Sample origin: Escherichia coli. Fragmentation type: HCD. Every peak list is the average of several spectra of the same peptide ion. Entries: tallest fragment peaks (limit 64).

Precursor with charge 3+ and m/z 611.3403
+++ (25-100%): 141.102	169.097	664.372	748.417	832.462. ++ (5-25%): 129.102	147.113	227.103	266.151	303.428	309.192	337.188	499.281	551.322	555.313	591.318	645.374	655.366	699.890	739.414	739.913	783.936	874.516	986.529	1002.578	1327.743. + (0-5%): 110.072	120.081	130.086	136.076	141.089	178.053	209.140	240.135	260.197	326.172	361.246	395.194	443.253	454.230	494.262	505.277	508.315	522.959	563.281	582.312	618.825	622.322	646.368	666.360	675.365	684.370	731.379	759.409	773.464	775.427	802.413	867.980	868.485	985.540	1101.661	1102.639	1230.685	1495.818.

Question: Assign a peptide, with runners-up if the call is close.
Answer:
- PAPAPAPEVQTKHFTLK	99%

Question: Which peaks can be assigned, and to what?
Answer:
110.072	Imm-H
120.081	Imm-F
129.102	y1-H2O
130.086	y1-NH3
141.102	a2
147.113	y1
169.097	b2
227.103	PE internal
240.135	APA internal
260.197	y2
266.151	b3
309.192	a4
326.172	PEV internal
337.188	b4
361.246	y3
395.194	PAPE internal
454.230	PEVQ internal
494.262	PAPEV internal
505.277	b6
508.315	y4
522.959	y14(3+)
551.322	y9(2+)
555.313	y15(3+)
563.281	PAPAPE internal
622.322	PAPEVQ internal
645.374	y5
646.368	y5 iso1
655.366	y11-H2O(2+)
664.372	y11(2+)
699.890	y12(2+)
731.379	b8
739.414	y13-H2O(2+)
739.913	y13-NH3(2+)
748.417	y13(2+)
773.464	y6
775.427	y14-NH3(2+)
783.936	y14(2+)
832.462	y15(2+)
867.980	y16(2+)
868.485	y16(2+) iso1
874.516	y7
985.540	y8-NH3
1002.578	y8
1230.685	y10
1327.743	y11
1495.818	y13